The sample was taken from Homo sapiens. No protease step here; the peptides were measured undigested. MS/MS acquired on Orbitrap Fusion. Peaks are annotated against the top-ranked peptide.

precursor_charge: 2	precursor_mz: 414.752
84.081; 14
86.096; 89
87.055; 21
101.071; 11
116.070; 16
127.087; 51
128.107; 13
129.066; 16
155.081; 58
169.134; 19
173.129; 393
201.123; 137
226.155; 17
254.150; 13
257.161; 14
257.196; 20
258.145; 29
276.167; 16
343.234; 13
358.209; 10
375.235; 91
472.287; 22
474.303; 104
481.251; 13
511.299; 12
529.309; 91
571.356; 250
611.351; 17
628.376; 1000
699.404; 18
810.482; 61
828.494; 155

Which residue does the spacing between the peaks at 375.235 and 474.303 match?
Here the gap is 99.068, a match for valine (V) with its residue mass of 99.068.

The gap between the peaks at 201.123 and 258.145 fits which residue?
Measured gap 57.022 versus residue mass 57.021: a match to glycine (G).

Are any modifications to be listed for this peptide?
No, none.

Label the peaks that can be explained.
86.10 = imm(L/I) | 127.09 = GP-CO internal | 155.08 = GP internal | 173.13 = a2 | 201.12 = b2 | 254.15 = GPV internal | 257.16 = y2-NH3 | 258.15 = b3 | 358.21 = y3-NH3 | 375.24 = y3 | 474.30 = y4 | 571.36 = y5 | 611.35 = y6-NH3 | 628.38 = y6 | 828.49 = precursor

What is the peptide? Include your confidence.
SLGPVTRV
Certainty: 0.99

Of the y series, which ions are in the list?
y3, y4, y5 and y6.

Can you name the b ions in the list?
b2 and b3.